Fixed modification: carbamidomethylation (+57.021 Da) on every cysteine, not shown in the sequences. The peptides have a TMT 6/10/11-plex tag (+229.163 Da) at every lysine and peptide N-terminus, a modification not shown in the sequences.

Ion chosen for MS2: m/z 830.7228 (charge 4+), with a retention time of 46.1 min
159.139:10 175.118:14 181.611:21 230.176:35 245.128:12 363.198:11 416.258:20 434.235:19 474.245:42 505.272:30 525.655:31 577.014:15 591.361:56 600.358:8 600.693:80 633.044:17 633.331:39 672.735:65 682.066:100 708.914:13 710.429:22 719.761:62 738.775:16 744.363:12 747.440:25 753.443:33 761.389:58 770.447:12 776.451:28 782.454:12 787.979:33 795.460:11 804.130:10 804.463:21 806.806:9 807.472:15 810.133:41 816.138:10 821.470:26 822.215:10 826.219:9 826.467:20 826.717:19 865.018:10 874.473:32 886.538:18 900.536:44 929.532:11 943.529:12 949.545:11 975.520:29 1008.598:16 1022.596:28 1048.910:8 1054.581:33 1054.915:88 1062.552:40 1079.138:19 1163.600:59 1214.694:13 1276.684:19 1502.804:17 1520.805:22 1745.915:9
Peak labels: y1 at 175.118 | internal PF at 245.128 | y3 at 363.198 | b3^2 at 416.258 | y4 at 434.235 | b2 at 474.245 | y5 at 505.272 | b8^3 at 525.655 | b10^3 at 577.014 | b11^3 at 600.693 | b12^3 at 633.044 | y6 at 633.331 | b13^3 at 682.066 | b14^3 at 719.761 | y7-17 at 744.363 | b15^3 at 753.443 | y7 at 761.389 | b16^3 at 782.454 | b8^2 at 787.979 | b17^3 at 816.138 | precursor-18^4 at 826.219 | precursor-17^4 at 826.467 | precursor-17^4 M+1 at 826.717 | b10^2 at 865.018 | y8 at 874.473 | b11^2 at 900.536 | y23^3 at 949.545 | y9 at 975.520 | b13^2 at 1022.596 | y10 at 1062.552 | b14^2 at 1079.138 | y11 at 1163.600 | b17-18^2 at 1214.694 | y12 at 1276.684 | y14-18 at 1502.804 | y14 at 1520.805 | y17 at 1745.915
Candidates, best first: {"EDKPTTSKPGAPFITSTLQQAASTR": "99%"}
Mods: only the fixed ones
Chemical formula: C137[13C]12H246N35[15N]3O46
Precursor error: +6.9 ppm
Protein match: DNA topoisomerase 1 (topA, P06612)
Location: 272-296
Neutral mass: 3318.862 Da
Residues whose order the peaks leave open: E1-D2, P4-K8, P9-G10, S23-T24

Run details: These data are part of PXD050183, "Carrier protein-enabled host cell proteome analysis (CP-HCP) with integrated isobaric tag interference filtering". Species: Escherichia coli. Sample conditions: strain: DH5-alpha; material: cell lysate digest; medium: LB broth. Enzymatic digestion was performed using trypsin. Measured on Orbitrap Fusion (HCD).